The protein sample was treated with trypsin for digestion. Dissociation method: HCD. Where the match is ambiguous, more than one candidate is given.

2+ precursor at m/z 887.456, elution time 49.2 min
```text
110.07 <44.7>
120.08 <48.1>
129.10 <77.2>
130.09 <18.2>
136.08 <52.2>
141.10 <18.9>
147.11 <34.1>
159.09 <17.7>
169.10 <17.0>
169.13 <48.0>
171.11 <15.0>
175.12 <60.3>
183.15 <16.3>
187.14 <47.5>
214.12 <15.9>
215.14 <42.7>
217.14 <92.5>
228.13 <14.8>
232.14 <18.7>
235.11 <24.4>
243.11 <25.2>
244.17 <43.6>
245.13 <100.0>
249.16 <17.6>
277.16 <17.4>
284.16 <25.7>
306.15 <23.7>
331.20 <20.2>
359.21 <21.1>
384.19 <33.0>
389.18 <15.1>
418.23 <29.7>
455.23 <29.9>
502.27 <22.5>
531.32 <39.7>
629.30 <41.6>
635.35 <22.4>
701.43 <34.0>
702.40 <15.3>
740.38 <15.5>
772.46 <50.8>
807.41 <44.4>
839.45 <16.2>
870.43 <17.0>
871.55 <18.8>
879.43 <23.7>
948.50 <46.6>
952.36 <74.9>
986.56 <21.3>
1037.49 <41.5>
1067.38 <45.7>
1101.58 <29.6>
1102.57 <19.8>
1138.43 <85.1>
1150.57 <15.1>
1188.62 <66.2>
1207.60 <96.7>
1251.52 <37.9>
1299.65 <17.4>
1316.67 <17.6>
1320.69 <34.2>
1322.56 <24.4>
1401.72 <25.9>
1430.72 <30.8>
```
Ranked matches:
1. IMVNQSDDVAGIISSPK: 99%
Modifications: none
Theoretical neutral mass: 1772.8978 Da
Bonds covered: 13 of 16
Precursor neutral mass: 1772.897 Da
Residues the ladder does not order: I1-M2, D8-V9, G11-I12
Matched peaks: 129.10 -> y1-H2O; 130.09 -> y1-NH3; 147.11 -> y1; 217.14 -> a2; 228.13 -> int. VAG; 244.17 -> y2; 245.13 -> b2; 331.20 -> y3; 418.23 -> y4; 531.32 -> y5; 701.43 -> y7; 772.46 -> y8; 986.56 -> y10; 1101.58 -> y11; 1188.62 -> y12; 1299.65 -> y13-NH3; 1316.67 -> y13; 1430.72 -> y14